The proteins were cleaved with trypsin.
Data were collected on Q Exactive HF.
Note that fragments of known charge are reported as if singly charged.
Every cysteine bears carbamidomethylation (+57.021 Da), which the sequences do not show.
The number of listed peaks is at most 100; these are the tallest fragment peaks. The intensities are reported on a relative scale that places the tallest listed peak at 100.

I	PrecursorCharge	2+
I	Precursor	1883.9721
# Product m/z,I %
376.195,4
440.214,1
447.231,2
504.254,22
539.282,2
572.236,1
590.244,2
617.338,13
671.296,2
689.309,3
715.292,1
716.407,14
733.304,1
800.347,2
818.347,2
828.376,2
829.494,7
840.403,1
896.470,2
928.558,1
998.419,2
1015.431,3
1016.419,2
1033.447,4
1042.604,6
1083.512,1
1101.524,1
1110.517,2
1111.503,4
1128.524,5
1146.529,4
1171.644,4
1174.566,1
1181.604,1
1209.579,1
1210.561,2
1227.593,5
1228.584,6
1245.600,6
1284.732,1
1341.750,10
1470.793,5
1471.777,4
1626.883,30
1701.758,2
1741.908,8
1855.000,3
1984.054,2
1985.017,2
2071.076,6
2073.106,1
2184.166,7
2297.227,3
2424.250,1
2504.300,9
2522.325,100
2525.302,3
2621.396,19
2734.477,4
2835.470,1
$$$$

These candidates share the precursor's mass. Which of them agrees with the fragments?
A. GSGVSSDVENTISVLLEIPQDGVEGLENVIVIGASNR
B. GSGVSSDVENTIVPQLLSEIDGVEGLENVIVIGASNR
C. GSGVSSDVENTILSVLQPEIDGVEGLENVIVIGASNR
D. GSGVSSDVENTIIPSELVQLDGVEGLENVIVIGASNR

B fits best.

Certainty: confident, 99%
Annotated peaks: {"376.195": "y3+", "447.231": "y4+", "504.254": "y5+", "572.236": "b7-H2O+", "590.244": "b7+", "617.338": "y6+", "671.296": "b8-H2O+", "689.309": "b8+", "716.407": "y7+", "800.347": "b9-H2O+", "818.347": "b9+", "829.494": "y8+", "928.558": "y9+", "1015.431": "b11-H2O+", "1016.419": "b11-NH3+", "1033.447": "b11+", "1042.604": "y10+", "1128.524": "b12-H2O+", "1146.529": "b12+", "1171.644": "y11+", "1227.593": "b13-H2O+", "1228.584": "b13-NH3+", "1245.600": "b13+", "1284.732": "y12+", "1341.750": "y13+", "1470.793": "y14+", "1626.883": "y16+", "1741.908": "y17+", "1855.000": "y18+", "1984.054": "y19+", "2071.076": "y20+", "2184.166": "y21+", "2297.227": "y22+", "2522.325": "y24+", "2621.396": "y25+", "2734.477": "y26+"}